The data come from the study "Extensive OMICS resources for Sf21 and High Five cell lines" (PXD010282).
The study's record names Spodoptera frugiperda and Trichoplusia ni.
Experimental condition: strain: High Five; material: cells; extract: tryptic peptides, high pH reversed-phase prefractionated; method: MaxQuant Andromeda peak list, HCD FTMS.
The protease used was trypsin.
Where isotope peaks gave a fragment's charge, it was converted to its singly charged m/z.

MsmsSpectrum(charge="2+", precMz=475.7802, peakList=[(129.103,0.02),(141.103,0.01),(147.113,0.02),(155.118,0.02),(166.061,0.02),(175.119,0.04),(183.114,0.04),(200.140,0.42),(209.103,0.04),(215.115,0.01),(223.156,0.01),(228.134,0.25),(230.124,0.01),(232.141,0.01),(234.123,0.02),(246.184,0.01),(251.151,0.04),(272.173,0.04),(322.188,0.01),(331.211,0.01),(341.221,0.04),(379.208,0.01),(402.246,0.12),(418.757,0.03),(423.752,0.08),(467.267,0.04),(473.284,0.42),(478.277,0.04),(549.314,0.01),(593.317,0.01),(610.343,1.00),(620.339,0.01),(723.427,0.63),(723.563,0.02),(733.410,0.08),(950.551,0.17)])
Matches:
1) NIIHAAVGR 0.99
Modifications: none | Precursor mass error: +0.1 ppm | Share of listed intensity explained: 90% | Bonds covered: 8 of 8 | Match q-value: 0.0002
Ions assigned: 175.12 is y1, 200.14 is a2, 209.10 is int HA, 215.12 is y2-NH3, 223.16 is int IH-CO, 228.13 is b2, 232.14 is y2, 251.15 is int IH, 322.19 is int IHA, 331.21 is y3, 341.22 is b3, 379.21 is int HAAV, 402.25 is y4, 418.76 is y8^2+, 467.27 is p-NH3^2+, 473.28 is y5, 478.28 is b4, 549.31 is b5, 593.32 is y6-NH3, 610.34 is y6, 723.43 is y7, 950.55 is p